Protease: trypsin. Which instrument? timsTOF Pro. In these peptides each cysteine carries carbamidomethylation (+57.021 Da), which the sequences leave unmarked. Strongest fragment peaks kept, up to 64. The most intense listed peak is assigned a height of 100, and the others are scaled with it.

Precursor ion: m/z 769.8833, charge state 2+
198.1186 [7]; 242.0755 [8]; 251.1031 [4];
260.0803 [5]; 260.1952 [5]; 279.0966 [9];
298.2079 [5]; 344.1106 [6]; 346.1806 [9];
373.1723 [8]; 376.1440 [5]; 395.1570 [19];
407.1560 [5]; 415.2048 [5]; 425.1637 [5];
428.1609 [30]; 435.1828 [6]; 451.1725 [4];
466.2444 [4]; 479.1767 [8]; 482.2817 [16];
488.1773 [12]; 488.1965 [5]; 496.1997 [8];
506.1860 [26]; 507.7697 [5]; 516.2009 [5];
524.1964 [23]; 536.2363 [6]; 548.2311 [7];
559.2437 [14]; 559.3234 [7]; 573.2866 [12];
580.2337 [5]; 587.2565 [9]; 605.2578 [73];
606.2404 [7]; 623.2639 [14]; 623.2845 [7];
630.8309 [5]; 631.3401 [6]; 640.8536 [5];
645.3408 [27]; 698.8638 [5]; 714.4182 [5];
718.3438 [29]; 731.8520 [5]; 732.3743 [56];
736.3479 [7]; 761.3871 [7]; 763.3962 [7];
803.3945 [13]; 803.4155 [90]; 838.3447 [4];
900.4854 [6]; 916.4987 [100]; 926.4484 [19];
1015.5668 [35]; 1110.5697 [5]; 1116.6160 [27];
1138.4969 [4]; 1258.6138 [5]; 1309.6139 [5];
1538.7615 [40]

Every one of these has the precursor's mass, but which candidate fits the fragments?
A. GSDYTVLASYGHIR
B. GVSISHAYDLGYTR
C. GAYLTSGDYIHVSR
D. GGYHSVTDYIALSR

Candidate A. b and y ions matched to peaks: 10 for A, 0 for B, 0 for C and 1 for D.

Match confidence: confident
Fragment annotation:
  242.08 b3-H2O
  251.10 internal-SY
  279.10 internal-DY
  482.28 y4
  496.20 a5
  506.19 b5-H2O
  524.20 b5
  605.26 b6-H2O
  623.26 b6
  631.34 y11-H2O++
  645.34 y5
  718.34 b7-H2O
  732.37 y6
  736.35 b7
  803.42 y7
  916.50 y8
  1015.57 y9
  1116.62 y10
  1538.76 prec